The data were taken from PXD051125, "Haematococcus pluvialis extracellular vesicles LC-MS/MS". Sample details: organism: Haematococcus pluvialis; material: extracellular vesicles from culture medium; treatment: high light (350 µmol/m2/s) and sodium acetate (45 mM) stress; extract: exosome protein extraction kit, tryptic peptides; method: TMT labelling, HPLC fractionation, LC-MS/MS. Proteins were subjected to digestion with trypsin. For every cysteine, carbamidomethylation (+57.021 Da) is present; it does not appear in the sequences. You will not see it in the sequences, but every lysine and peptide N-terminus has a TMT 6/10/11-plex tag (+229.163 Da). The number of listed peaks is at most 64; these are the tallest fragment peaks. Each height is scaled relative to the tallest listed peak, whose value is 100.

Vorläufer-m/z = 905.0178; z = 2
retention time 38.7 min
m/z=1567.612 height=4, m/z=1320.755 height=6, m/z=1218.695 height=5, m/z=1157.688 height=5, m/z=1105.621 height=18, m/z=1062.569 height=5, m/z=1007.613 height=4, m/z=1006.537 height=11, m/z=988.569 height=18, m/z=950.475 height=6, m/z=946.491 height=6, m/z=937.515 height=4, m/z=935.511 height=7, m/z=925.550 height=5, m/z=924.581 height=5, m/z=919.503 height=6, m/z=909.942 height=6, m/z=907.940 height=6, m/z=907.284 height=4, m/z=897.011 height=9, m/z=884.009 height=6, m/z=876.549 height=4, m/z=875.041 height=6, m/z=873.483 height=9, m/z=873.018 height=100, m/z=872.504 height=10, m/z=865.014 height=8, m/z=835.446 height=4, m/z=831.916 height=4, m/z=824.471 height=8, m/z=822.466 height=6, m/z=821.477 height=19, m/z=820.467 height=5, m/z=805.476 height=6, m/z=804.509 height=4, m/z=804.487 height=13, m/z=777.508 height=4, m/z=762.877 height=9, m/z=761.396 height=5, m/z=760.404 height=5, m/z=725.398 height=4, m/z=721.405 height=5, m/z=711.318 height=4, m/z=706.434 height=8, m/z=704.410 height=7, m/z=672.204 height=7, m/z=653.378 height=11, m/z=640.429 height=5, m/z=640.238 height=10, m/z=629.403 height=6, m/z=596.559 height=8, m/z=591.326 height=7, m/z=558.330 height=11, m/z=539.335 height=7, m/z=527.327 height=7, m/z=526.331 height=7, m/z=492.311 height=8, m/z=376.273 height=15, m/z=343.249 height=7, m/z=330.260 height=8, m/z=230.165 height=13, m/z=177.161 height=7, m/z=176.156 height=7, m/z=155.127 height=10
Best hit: LM[Oxidation]TIVANPANYK - 0.99
Modified residues: oxidation on M2; Calculated mass: 1808.0272 Da; Explained intensity: 42%; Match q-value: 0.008; Precursor neutral mass: 1808.021 Da
Peak identities:
m/z=1567.612 height=4 id=n/a, m/z=1320.755 height=6 id=n/a, m/z=1218.695 height=5 id=y9, m/z=1157.688 height=5 id=n/a, m/z=1105.621 height=18 id=y8, m/z=1062.569 height=5 id=n/a, m/z=1007.613 height=4 id=n/a, m/z=1006.537 height=11 id=y7, m/z=988.569 height=18 id=b7, m/z=950.475 height=6 id=n/a, m/z=946.491 height=6 id=n/a, m/z=937.515 height=4 id=n/a, m/z=935.511 height=7 id=y6, m/z=925.550 height=5 id=n/a, m/z=924.581 height=5 id=n/a, m/z=919.503 height=6 id=n/a, m/z=909.942 height=6 id=n/a, m/z=907.940 height=6 id=n/a, m/z=907.284 height=4 id=n/a, m/z=897.011 height=9 id=n/a, m/z=884.009 height=6 id=n/a, m/z=876.549 height=4 id=n/a, m/z=875.041 height=6 id=n/a, m/z=873.483 height=9 id=n/a, m/z=873.018 height=100 id=parent-CH4SO 2+, m/z=872.504 height=10 id=n/a, m/z=865.014 height=8 id=n/a, m/z=835.446 height=4 id=n/a, m/z=831.916 height=4 id=n/a, m/z=824.471 height=8 id=n/a, m/z=822.466 height=6 id=n/a, m/z=821.477 height=19 id=y5, m/z=820.467 height=5 id=n/a, m/z=805.476 height=6 id=n/a, m/z=804.509 height=4 id=n/a, m/z=804.487 height=13 id=n/a, m/z=777.508 height=4 id=n/a, m/z=762.877 height=9 id=n/a, m/z=761.396 height=5 id=n/a, m/z=760.404 height=5 id=n/a, m/z=725.398 height=4 id=y11-NH3 2+, m/z=721.405 height=5 id=n/a, m/z=711.318 height=4 id=n/a, m/z=706.434 height=8 id=n/a, m/z=704.410 height=7 id=b4, m/z=672.204 height=7 id=n/a, m/z=653.378 height=11 id=y3, m/z=640.429 height=5 id=n/a, m/z=640.238 height=10 id=n/a, m/z=629.403 height=6 id=n/a, m/z=596.559 height=8 id=n/a, m/z=591.326 height=7 id=b3, m/z=558.330 height=11 id=n/a, m/z=539.335 height=7 id=y2, m/z=527.327 height=7 id=n/a, m/z=526.331 height=7 id=n/a, m/z=492.311 height=8 id=n/a, m/z=376.273 height=15 id=y1, m/z=343.249 height=7 id=b1, m/z=330.260 height=8 id=n/a, m/z=230.165 height=13 id=n/a, m/z=177.161 height=7 id=n/a, m/z=176.156 height=7 id=n/a, m/z=155.127 height=10 id=n/a